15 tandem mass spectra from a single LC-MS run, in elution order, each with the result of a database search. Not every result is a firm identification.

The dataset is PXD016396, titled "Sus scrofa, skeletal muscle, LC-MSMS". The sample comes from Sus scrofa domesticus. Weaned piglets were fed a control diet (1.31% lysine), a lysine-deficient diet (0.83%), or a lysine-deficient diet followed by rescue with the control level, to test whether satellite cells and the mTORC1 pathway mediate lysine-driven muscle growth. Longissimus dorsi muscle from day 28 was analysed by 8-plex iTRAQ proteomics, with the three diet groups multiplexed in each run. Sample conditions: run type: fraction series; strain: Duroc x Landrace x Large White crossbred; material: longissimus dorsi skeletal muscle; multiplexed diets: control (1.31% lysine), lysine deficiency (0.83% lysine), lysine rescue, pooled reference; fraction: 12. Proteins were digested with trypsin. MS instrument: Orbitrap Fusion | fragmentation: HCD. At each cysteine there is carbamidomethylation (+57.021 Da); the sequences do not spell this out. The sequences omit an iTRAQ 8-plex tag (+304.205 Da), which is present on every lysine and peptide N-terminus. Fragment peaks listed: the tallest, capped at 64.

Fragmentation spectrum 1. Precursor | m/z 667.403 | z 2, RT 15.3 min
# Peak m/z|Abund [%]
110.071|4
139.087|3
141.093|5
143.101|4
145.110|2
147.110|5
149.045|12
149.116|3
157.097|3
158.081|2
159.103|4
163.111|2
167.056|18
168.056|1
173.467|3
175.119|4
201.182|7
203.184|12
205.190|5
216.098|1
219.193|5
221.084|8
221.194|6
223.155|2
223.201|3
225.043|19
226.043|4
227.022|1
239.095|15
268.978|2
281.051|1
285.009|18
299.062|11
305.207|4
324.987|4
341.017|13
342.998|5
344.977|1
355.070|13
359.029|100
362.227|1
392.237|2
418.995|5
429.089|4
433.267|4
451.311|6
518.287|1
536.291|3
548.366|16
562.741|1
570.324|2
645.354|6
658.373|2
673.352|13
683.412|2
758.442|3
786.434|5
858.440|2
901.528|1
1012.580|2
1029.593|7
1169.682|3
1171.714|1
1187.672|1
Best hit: SSGHLPK (confidence 60%)
Assignments: [(110.07, "imm(H)"), (305.21, "cleaved tag"), (392.24, "b1"), (451.31, "y1"), (518.29, "b3-H2O"), (536.29, "b3"), (548.37, "y2"), (645.35, "a4"), (673.35, "b4"), (758.44, "a5"), (786.43, "b5")]

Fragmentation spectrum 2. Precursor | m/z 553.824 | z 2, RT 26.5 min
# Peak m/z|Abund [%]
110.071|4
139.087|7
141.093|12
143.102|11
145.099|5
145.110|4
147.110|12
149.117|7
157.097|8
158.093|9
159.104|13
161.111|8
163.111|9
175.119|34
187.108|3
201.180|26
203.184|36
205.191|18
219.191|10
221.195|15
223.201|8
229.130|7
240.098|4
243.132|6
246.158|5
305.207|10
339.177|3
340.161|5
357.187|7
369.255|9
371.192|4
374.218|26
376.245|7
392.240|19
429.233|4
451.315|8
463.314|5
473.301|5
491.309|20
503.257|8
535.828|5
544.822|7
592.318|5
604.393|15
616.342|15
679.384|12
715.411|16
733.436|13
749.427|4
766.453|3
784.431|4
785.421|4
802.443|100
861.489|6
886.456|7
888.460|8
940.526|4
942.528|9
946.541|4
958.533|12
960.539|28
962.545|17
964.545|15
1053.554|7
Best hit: SVLEQAR (confidence 90%)
Assignments: [(158.09, "y1-NH3"), (175.12, "y1"), (229.13, "y2-NH3"), (246.16, "y2"), (357.19, "y3-NH3"), (371.19, "LEQ internal"), (374.22, "y3"), (392.24, "b1"), (463.31, "a2"), (473.30, "b2-H2O"), (491.31, "b2"), (503.26, "y4"), (544.82, "precursor-H2O++"), (604.39, "b3"), (616.34, "y5"), (715.41, "y6"), (733.44, "b4"), (861.49, "b5")]

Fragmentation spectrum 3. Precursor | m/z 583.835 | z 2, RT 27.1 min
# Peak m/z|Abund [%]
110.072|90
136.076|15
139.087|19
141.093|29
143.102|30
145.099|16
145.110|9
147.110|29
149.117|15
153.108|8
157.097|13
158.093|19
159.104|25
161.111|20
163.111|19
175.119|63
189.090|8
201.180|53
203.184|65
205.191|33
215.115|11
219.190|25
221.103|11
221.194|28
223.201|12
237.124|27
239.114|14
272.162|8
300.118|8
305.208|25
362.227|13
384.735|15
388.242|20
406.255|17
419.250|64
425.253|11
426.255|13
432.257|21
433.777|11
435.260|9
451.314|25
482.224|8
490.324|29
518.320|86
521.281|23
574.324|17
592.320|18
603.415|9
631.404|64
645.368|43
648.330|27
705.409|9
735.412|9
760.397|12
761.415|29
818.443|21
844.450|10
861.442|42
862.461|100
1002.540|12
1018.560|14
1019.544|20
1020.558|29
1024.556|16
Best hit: TISETVGR (confidence 60%)
Assignments: [(158.09, "y1-NH3"), (175.12, "y1"), (215.12, "y2-NH3"), (406.26, "b1"), (432.26, "y4"), (648.33, "y6"), (735.41, "b4"), (761.42, "y7")]

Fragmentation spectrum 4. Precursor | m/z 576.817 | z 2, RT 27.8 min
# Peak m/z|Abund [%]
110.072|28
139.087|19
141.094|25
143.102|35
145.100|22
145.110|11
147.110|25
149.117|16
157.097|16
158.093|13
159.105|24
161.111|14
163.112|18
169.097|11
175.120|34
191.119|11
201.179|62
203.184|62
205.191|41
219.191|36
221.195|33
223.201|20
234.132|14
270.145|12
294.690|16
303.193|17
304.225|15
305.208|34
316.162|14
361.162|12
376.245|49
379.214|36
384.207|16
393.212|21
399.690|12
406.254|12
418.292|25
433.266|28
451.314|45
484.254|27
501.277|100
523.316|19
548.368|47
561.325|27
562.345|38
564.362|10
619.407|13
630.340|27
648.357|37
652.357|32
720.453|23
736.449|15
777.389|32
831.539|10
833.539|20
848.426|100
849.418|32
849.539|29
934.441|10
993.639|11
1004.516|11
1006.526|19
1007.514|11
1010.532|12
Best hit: not identified

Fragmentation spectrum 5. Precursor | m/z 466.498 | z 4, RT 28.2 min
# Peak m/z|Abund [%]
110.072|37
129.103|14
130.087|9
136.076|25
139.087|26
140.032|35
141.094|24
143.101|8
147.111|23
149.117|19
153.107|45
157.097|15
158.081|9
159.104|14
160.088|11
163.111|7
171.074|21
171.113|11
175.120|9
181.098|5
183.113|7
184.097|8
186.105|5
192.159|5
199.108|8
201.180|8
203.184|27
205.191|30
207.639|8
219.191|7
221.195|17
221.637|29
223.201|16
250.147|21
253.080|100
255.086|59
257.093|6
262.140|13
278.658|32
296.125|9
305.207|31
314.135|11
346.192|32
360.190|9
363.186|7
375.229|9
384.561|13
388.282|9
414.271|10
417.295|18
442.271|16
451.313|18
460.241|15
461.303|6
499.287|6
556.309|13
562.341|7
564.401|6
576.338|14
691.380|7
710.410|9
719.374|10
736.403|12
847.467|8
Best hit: unassigned

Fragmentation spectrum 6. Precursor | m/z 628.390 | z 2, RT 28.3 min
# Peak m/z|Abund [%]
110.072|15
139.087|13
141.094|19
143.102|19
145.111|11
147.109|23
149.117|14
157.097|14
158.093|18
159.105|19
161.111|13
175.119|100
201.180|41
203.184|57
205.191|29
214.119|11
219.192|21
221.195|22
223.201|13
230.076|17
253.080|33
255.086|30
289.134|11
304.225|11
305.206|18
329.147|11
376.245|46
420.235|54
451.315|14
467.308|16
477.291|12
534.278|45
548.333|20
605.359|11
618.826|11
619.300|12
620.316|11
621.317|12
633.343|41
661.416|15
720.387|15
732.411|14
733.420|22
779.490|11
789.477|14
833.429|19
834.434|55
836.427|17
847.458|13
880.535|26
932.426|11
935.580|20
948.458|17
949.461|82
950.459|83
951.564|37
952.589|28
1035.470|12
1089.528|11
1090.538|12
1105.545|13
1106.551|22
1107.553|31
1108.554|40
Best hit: ATAILHAVR (confidence 55%)
Assignments: [(110.07, "imm(H)"), (158.09, "y1-NH3"), (175.12, "y1"), (376.25, "b1"), (477.29, "b2"), (548.33, "b3"), (661.42, "b4"), (779.49, "y7"), (880.54, "y8")]

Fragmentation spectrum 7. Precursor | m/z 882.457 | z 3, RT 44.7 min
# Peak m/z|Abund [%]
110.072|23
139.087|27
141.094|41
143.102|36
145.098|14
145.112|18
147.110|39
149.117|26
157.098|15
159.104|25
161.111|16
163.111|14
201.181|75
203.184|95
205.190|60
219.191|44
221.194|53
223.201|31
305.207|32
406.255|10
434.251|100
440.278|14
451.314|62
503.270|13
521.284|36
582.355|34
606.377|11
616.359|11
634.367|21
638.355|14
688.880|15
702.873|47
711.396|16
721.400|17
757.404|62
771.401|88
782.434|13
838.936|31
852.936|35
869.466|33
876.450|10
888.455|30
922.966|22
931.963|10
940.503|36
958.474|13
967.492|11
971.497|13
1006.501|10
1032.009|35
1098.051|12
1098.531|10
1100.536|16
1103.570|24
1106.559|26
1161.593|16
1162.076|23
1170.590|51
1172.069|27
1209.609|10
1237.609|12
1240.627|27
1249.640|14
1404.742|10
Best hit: not identified

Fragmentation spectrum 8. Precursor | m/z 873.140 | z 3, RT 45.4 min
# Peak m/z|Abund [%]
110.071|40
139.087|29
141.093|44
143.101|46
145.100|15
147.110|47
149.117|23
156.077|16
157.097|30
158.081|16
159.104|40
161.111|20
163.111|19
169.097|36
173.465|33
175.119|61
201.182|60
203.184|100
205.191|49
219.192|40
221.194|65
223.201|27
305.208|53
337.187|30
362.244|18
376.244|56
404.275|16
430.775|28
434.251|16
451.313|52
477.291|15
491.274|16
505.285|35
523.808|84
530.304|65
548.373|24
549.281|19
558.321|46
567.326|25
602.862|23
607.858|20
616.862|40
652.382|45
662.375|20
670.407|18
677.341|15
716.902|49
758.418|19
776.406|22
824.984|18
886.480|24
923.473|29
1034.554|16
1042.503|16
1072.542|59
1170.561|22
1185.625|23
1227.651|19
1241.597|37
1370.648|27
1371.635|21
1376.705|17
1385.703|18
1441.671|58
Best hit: KHADSVADLGEQIDNLQR (confidence 75%)
Assignments: [(110.07, "imm(H)"), (175.12, "y1"), (530.30, "y4"), (677.34, "y12-H2O++"), (716.90, "b8++"), (758.42, "y6"), (886.48, "y7"), (1072.54, "y9"), (1185.63, "y10")]

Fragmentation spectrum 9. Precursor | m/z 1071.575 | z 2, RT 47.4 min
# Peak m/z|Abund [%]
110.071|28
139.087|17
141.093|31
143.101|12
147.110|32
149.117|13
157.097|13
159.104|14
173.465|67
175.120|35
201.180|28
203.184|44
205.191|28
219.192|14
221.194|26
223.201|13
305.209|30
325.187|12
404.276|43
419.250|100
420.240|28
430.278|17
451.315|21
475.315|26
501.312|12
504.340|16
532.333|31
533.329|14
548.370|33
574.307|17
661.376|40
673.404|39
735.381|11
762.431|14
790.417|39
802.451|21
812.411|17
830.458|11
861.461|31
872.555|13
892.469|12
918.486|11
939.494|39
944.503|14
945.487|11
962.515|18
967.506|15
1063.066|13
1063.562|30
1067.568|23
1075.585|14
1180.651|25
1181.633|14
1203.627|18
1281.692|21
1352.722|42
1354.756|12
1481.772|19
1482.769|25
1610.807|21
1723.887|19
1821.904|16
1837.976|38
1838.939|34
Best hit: no reliable match

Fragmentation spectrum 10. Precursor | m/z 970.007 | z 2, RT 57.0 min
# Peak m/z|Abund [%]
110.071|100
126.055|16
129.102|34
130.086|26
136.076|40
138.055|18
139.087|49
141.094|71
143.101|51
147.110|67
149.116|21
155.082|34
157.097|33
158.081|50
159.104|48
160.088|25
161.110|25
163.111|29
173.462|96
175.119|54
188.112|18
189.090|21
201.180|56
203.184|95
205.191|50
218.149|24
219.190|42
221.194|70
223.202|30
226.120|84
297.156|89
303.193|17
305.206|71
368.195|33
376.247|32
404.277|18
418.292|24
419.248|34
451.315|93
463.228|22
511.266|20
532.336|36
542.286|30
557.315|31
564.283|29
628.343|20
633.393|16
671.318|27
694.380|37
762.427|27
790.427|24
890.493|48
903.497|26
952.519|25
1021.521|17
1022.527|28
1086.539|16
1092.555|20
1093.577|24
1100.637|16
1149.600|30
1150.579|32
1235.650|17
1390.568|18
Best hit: unknown

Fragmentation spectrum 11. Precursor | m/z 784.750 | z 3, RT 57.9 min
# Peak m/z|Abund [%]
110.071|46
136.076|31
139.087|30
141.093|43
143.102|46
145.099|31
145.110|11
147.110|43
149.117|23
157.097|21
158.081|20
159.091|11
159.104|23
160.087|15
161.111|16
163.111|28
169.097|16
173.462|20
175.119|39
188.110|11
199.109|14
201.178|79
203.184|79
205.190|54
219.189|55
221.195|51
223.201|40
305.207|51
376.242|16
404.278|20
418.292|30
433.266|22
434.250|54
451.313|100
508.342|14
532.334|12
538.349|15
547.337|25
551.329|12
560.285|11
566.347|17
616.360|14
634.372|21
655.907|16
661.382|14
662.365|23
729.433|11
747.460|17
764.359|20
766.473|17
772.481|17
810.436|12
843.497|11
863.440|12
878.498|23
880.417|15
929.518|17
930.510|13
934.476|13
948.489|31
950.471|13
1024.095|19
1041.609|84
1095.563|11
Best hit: QVEGTEFQSIYSLDK (confidence 75%)
Assignments: [(136.08, "imm(Y)"), (433.27, "b1"), (451.31, "y1"), (532.33, "b2"), (566.35, "y2"), (661.38, "b3"), (766.47, "y4"), (929.52, "y5"), (948.49, "b6"), (1095.56, "b7")]

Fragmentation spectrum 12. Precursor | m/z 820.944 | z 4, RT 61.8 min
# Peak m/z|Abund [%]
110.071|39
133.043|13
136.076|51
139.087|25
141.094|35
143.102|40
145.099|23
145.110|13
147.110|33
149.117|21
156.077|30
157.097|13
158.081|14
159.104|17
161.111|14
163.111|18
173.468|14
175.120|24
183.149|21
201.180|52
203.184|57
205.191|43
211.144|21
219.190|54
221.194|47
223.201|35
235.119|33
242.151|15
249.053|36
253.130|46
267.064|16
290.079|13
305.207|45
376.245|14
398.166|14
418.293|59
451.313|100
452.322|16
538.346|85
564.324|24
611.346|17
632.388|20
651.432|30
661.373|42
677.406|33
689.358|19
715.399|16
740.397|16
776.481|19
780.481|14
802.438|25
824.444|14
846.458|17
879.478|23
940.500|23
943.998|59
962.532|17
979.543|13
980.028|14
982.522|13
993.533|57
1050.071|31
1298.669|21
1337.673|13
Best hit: no reliable match

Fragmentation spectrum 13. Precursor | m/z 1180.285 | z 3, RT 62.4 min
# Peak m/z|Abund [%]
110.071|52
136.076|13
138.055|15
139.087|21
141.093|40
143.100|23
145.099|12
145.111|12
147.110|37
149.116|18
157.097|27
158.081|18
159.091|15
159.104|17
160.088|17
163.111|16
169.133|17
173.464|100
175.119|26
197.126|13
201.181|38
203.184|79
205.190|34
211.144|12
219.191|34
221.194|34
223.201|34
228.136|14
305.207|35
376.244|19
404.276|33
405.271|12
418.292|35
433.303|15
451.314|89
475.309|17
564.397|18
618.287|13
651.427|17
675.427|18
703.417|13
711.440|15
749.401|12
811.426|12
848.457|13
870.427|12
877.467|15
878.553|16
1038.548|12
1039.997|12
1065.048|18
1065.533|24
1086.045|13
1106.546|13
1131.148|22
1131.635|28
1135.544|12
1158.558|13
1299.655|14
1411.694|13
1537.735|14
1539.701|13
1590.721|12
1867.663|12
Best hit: no peptide assigned

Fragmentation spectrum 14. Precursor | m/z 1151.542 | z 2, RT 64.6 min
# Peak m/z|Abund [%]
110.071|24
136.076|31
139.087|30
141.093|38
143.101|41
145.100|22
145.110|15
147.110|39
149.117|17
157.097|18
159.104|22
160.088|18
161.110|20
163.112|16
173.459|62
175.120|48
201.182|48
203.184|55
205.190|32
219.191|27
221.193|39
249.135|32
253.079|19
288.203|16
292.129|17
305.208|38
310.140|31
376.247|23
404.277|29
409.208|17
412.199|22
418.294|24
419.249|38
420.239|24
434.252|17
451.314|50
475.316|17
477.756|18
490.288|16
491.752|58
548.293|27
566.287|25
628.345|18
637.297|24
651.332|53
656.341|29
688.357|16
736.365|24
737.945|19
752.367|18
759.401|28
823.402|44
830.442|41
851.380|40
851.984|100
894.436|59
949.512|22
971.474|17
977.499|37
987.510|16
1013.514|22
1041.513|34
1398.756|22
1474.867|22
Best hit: no reliable match

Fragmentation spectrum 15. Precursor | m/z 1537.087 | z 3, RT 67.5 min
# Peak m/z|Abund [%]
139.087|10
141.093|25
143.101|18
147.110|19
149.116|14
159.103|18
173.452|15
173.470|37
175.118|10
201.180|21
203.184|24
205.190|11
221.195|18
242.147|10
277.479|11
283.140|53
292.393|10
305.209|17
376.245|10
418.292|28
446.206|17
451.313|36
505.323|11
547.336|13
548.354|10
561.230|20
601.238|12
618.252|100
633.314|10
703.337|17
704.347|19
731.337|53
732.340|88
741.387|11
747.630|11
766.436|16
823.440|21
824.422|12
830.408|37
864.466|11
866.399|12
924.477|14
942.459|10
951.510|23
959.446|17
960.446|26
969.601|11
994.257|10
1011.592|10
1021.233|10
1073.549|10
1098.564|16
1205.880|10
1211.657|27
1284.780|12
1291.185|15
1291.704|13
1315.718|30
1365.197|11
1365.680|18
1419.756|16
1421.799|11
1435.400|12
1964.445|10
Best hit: no peptide assigned